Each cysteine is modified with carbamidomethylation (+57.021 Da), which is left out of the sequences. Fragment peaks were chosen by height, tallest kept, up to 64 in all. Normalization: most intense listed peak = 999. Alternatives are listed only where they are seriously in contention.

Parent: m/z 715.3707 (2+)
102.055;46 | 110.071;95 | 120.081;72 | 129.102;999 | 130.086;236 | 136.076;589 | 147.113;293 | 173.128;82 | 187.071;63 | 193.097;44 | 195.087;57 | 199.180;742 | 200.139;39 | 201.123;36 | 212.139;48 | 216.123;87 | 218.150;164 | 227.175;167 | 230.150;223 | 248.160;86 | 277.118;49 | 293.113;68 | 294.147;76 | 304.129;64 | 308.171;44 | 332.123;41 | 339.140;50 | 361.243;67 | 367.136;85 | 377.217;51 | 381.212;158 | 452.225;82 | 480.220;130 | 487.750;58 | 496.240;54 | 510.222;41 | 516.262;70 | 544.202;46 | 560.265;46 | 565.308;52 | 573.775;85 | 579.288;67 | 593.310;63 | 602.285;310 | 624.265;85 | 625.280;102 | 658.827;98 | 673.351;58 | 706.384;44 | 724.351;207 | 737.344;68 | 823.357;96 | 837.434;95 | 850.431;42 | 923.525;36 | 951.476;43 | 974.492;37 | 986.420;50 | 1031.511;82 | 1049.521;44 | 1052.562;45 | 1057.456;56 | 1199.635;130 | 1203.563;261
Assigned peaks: [(147.113, "y1"), (218.150, "y2"), (381.212, "y3"), (496.240, "y4"), (625.280, "y5"), (724.351, "y6"), (837.434, "y7"), (974.492, "y8"), (487.750, "y8++"), (1031.511, "y9"), (516.262, "y9++"), (573.775, "y10++"), (1203.563, "y11"), (602.285, "y11++"), (658.827, "y12++"), (227.175, "b2"), (706.384, "b7"), (1049.521, "b10"), (129.102, "y1-H2O"), (130.086, "y1-NH3"), (200.139, "y2-H2O"), (201.123, "y2-NH3"), (199.180, "a2"), (195.087, "int. GH"), (308.171, "int. GHI"), (367.136, "int. GN[Deamidated]GH"), (102.055, "E immonium"), (110.071, "H immonium"), (136.076, "Y immonium")]
Peptide matches:
- LIGN[Deamidated]GHIVEDYAK: 0.99
Elemental formula: C64H100N16O21 | Precursor error: +1.4 ppm | Intensity explained: 69% | Bond coverage: 12 of 12 | Protein's organism: Acetivibrio thermocellus | Measured neutral mass: 1428.727 Da | Order taken from the database: none

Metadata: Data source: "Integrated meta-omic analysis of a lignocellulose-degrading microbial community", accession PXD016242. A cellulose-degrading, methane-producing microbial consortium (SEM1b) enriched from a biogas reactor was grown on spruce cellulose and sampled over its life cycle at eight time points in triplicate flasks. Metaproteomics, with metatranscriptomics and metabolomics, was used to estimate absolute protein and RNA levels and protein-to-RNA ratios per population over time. For digestion, trypsin was used. For these measurements the instrument was Q Exactive and fragmentation was done by HCD.